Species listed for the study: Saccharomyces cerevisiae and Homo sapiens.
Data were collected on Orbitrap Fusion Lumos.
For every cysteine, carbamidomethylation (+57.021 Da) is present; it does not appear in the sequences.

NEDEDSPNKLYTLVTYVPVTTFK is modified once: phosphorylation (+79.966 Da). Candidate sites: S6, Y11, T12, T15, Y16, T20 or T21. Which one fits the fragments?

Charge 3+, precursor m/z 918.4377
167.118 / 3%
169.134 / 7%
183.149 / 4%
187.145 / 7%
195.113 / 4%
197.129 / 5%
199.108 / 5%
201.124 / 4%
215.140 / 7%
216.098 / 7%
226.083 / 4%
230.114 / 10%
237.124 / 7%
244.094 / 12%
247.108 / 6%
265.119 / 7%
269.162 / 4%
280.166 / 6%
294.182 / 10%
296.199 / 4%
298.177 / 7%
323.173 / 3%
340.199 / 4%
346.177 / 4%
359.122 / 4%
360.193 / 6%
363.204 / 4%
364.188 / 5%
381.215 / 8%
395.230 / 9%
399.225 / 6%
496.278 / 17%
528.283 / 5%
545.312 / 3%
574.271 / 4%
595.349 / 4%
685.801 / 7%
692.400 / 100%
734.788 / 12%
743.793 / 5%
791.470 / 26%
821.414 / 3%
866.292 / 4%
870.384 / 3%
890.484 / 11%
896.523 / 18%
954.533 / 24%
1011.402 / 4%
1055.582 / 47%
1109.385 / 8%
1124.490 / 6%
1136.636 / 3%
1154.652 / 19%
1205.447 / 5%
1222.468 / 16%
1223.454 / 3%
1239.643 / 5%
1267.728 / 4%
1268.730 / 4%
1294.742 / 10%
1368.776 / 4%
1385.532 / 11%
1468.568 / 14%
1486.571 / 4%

The modification is located at S6, i.e. NEDEDS(+79.97)PNKLYTLVTYVPVTTFK. There is a fit between b9 at 1109.385 and b10 at 1222.468 and S6, and none between b9 at 1109.385 and b10 at 1222.468 and Y11. Supporting ion data: b9 at 1109.385, b10 at 1222.468 and b11 at 1385.532. Fit: S6, not T12. Ion(s) y9 at 1055.582, y10 at 1154.652 and b10 at 1222.468: match for S6, no match for T15.

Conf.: 0.99
Fragment ions: internal VP-CO at 169.134; internal TL-CO at 187.145; internal VP at 197.129; internal VT at 201.124; internal TL at 215.140; a2 at 216.098; b2-H2O at 226.083; internal YT-CO at 237.124; b2 at 244.094; internal YT-H2O at 247.108; internal YT at 265.119; y2 at 294.182; internal VPV at 296.199; y5++ at 298.177; internal PNK at 340.199; internal VTY-H2O at 346.177; b3 at 359.122; internal YVP at 360.193; internal VTY at 364.188; y3 at 395.230; internal PVTT at 399.225; y4 at 496.278; y5 at 595.349; y6 at 692.400; b12-H2O++ at 734.788; b12++ at 743.793; y7 at 791.470; y8 at 954.533; b9-H3PO4 at 1011.402; y9 at 1055.582; b9 at 1109.385; b10-H3PO4 at 1124.490; y10-H2O at 1136.636; y10 at 1154.652; b10-NH3 at 1205.447; b10 at 1222.468; b10 isotope at 1223.454; y11 at 1267.728; y11 isotope at 1268.730; y12 at 1368.776; b11 at 1385.532; b12-H2O at 1468.568; b12 at 1486.571